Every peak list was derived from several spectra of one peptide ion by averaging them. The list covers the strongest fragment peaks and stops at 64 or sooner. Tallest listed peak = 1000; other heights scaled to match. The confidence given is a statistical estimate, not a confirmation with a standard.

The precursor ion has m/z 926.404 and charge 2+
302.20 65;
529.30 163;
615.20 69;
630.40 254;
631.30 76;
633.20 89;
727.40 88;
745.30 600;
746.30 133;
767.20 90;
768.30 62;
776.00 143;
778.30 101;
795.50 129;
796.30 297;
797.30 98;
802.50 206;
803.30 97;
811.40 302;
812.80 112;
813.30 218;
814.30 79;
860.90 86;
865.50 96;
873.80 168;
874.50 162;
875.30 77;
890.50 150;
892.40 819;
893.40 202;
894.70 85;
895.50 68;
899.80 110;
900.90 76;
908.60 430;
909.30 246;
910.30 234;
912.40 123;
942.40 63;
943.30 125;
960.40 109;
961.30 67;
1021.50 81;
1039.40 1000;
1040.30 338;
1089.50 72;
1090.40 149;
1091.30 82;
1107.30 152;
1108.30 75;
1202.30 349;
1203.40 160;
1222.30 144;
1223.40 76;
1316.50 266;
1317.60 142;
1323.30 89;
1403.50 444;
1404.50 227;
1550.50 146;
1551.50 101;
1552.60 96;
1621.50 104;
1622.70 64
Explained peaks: 529.30 y5, 630.40 y6, 745.30 y7, 892.40 y8, 1039.40 y9, 1202.30 y10, 1316.50 y11, 1403.50 y12, 1550.50 y13, 776.00 y13(2+), 1621.50 y14, 811.40 y14(2+), 860.90 y15(2+), 302.20 b3, 813.30 b7, 960.40 b8, 1107.30 b9, 1222.30 b10, 1323.30 b11, 873.80 b15(2+), 802.50 y14-H2O(2+), 633.20 b6-NH3, 796.30 b7-NH3, 942.40 b8-H2O, 943.30 b8-NH3, 1089.50 b9-H2O, 1090.40 b9-NH3, 631.30 y6 M+1, 746.30 y7 M+1, 797.30 b7-NH3 M+1, 814.30 b7 M+1, 893.40 y8 M+1, 961.30 b8 M+1, 1040.30 y9 M+1, 1091.30 b9-NH3 M+1, 1108.30 b9 M+1, 1203.40 y10 M+1, 1223.40 b10 M+1, 1317.60 y11 M+1, 1404.50 y12 M+1, 1551.50 y13 M+1, 1622.70 y14 M+1
Hits:
  MVAFSNYFFDTTQGHS	99%
Elemental formula: C84H114N20O26S
Share of listed intensity explained: 75%
Cleavages seen: 12 of 15
From protein: Tryptophanase (tnaA, P0A853)
Location: 128-143
Protein's organism: Escherichia coli
Order taken from the database: T12-H15

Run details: The sample material stems from Escherichia coli. Fragmentation mode: CID. MS2 resolution: low (0.5 m/z tolerance).